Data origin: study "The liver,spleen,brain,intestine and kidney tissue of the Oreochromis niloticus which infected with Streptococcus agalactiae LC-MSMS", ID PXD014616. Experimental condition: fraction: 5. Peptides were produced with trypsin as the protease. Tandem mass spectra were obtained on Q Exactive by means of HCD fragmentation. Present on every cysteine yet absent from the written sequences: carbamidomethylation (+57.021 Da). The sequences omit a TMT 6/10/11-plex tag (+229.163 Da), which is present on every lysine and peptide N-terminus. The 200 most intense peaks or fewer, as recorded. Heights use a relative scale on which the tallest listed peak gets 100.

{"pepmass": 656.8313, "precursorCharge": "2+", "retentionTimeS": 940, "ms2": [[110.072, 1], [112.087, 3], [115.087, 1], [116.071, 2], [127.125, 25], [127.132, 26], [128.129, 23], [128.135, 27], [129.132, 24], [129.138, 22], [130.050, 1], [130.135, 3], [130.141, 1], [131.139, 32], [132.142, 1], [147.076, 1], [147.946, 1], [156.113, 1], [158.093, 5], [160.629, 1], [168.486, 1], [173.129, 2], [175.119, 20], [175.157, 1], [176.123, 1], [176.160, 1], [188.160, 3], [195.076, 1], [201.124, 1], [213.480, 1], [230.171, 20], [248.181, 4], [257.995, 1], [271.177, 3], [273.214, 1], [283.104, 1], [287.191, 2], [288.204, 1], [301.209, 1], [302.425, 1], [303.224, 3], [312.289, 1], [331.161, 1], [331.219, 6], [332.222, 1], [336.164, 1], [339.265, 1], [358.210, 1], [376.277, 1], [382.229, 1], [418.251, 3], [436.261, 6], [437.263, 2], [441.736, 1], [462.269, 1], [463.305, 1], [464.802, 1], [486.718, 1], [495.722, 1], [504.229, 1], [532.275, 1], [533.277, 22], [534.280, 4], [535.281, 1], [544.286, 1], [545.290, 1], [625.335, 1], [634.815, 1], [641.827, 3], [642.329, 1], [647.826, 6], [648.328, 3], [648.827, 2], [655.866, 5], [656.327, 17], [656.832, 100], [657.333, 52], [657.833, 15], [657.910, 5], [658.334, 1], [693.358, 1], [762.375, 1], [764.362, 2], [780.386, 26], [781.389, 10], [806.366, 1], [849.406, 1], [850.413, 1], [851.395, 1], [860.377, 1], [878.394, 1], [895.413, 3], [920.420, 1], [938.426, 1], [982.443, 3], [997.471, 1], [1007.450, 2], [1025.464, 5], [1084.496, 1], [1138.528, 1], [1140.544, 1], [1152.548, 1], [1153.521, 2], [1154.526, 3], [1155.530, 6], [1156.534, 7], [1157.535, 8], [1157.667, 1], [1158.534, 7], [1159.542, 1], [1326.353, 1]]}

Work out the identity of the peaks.
175.119: y1 +R
288.204: y2 +I
462.269: y4 +SS
693.358: y7 +SGS
780.386: y8 +S
895.413: y9 +D
982.443: y10 +S
331.219: b1 +T
418.251: b2 +S
533.277: b3 +D
764.362: b6 +SSG
851.395: b7 +S
938.426: b8 +S
1025.464: b9 +S
158.093: y1-NH3
271.177: y2-NH3
358.210: y3-NH3
532.275: y5-NH3
762.375: y8-H2O
878.394: y9-NH3
920.420: b8-H2O
1007.450: b9-H2O
303.224: a1
997.471: a9
647.826: p-H2O++
656.832: p++
173.129: int. SI-CO
201.124: int. SI
112.087: Imm-R-NH3
230.171: whole tag
127.125: tag reporter
127.132: tag reporter
128.129: tag reporter
128.135: tag reporter
129.132: tag reporter
129.138: tag reporter
130.135: tag reporter
130.141: tag reporter
131.139: tag reporter
132.142: tag reporter 13C
176.123: y1 13C
332.222: b1 13C
534.280: b3 13C
535.281: b3 13C2
648.328: p-H2O++ 13C
648.827: p-H2O++ 13C2
657.333: p++ 13C
657.833: p++ 13C2
658.334: p++ 13C3
781.389: y8 13C

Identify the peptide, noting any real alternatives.
1. TSDSSGSSSIR [confident]

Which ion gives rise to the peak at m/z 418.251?
What appears at m/z 418.251 is b2, namely the first 2 residues (TS), charge 1+.

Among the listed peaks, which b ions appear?
b1, b2, b3, b6, b7, b8 and b9.